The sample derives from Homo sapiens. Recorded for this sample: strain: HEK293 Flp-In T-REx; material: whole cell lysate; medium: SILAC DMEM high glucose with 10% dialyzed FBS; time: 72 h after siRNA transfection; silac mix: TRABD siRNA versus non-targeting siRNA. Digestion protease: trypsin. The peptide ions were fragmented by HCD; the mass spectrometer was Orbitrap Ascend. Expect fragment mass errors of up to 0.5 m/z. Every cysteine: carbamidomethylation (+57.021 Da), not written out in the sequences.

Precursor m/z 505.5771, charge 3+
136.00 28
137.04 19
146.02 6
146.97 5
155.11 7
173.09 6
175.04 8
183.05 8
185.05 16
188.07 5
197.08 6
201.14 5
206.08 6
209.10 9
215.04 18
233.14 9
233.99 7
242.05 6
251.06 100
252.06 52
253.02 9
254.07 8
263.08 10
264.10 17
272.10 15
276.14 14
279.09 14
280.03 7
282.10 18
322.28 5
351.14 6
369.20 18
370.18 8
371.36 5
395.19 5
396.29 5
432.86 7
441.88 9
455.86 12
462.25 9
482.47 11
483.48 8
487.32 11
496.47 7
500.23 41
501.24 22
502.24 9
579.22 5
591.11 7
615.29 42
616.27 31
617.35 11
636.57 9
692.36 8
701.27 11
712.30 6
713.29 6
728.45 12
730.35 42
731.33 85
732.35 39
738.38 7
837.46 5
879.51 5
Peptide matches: {"LEDYDK(+8.01)AETEASK(+8.01)": "very low"}
Neutral mass: 1513.709 Da
Fragment ions:
- 136.00: imm. Y
- 155.11: y1
- 215.04: a2
- 242.05: y2
- 272.10: y5^2
- 579.22: y10^2
- 701.27: y12^2
- 879.51: y8